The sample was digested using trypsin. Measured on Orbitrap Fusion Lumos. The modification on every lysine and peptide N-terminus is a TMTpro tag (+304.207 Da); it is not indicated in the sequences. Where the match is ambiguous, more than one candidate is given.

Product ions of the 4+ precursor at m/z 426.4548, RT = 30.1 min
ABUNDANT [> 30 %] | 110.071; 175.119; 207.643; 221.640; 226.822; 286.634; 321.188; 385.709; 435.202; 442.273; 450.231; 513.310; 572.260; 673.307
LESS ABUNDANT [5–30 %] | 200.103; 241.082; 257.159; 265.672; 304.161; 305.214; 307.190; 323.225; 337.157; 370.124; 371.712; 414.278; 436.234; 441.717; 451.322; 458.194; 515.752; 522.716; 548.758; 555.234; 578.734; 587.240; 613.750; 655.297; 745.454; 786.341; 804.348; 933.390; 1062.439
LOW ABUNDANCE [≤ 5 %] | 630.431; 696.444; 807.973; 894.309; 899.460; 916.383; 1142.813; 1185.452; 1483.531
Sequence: HAQEEMTHMQ[+0.9840]R [confident]
Modified residues: deamidation on Q10; Theoretical neutral mass: 1701.7888 Da; Intensity explained: 76%; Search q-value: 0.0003; Precursor neutral mass: 1701.790 Da; Stretches of unproven order: none
What each peak is:
110.071  imm H
175.119  y1
200.103  int(AQ)
221.640  b1^2
257.159  b2^2
286.634  y4^2
304.161  y2
305.214  intact tag
321.188  b3^2
337.157  y5^2
385.709  b4^2
414.278  a1
435.202  y3
441.717  b5-NH3^2
442.273  b1
450.231  b5^2
458.194  y7-H2O^2
513.310  b2
515.752  b6^2
522.716  y8-H2O^2
555.234  y4-NH3
572.260  y4
587.240  y9-NH3^2
655.297  y5-H2O
673.307  y5
786.341  y6-H2O
804.348  y6
899.460  b5
933.390  y7
1062.439  y8